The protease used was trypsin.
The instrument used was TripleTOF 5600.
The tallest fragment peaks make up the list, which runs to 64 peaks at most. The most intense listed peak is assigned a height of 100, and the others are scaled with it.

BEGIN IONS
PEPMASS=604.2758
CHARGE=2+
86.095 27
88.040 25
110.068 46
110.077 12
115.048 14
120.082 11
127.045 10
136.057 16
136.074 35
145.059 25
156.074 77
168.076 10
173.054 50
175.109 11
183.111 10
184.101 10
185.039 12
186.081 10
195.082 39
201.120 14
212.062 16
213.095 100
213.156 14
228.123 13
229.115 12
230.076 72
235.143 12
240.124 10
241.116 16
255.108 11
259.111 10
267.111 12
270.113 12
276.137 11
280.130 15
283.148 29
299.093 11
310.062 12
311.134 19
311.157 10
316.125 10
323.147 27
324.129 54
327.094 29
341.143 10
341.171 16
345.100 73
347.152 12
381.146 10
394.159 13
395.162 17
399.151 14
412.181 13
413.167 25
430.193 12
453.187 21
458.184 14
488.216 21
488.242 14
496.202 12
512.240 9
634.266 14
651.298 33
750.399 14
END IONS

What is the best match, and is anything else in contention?
DGGDLVYFQGH
Assignment confidence: 99%
Not ruled out: none close

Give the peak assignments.
Imm-L/I at 86.095, a(1) at 88.040, Imm-H at 110.068, internal-GG at 115.048, Imm-F at 120.082, Imm-Y at 136.074, a(2) at 145.059, y(1) at 156.074, b(2) at 173.054, internal-DL-CO at 201.120, b(3)-H2O at 212.062, y(2) at 213.095, internal-LV at 213.156, internal-DL at 229.115, b(3) at 230.076, internal-YF at 311.134, y(3)-NH3 at 324.129, b(4)-H2O at 327.094, b(4) at 345.100, b(5) at 458.184, y(4) at 488.216, y(5)-NH3 at 634.266, y(5) at 651.298

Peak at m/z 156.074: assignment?
m/z 156.074 represents y(1), namely the last residue (H), charge 1+.

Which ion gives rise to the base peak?
m/z 213.095 = y(2); the last 2 residues (GH), charge 1+.